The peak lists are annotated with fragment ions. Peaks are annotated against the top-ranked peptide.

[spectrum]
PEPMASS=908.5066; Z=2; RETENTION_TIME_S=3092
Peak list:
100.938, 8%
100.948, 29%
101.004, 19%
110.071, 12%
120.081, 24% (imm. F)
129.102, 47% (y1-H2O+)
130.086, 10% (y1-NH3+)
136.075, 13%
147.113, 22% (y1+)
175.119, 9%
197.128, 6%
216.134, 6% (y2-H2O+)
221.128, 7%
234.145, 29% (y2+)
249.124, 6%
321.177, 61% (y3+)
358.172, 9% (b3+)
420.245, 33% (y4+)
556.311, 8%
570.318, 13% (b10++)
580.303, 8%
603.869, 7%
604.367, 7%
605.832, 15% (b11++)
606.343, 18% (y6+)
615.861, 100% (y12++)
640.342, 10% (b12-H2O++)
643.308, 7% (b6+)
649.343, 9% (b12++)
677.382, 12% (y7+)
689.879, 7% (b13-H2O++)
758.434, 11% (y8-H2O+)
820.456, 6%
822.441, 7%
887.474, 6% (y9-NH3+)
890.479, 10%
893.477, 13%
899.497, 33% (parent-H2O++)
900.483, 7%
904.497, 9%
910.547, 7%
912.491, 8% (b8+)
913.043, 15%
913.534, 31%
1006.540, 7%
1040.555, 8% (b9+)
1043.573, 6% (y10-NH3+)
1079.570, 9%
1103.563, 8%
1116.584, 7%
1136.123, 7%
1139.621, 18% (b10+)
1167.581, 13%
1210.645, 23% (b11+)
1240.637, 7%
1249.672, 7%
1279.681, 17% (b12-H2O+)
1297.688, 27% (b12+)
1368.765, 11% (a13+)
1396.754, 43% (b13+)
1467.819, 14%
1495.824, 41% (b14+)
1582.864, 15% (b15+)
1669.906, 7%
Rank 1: [-17.0265]-QVFLDGLRQVASVVSSK 99%
Modifications: cyclisation to pyroglutamate on the N-terminus; Error: +5.3 ppm; Bonds covered: 12 of 16; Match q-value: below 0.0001; Taxon: Akkermansia muciniphila; Precursor neutral mass: 1814.999 Da

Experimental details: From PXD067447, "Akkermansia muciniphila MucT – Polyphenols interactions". Organism of origin: Akkermansia muciniphila ATCC BAA-835. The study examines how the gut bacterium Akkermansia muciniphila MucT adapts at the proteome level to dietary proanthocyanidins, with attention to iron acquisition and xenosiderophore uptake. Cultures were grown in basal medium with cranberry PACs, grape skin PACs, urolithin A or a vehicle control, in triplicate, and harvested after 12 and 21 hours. Conditions of this sample: strain: MucT (ATCC BAA-835); material: cells; medium: basal medium; treatment: vehicle control; time: 12 h. Proteins were subjected to digestion with trypsin. Fragmentation was carried out by HCD, with Orbitrap Exploris 480 as the instrument.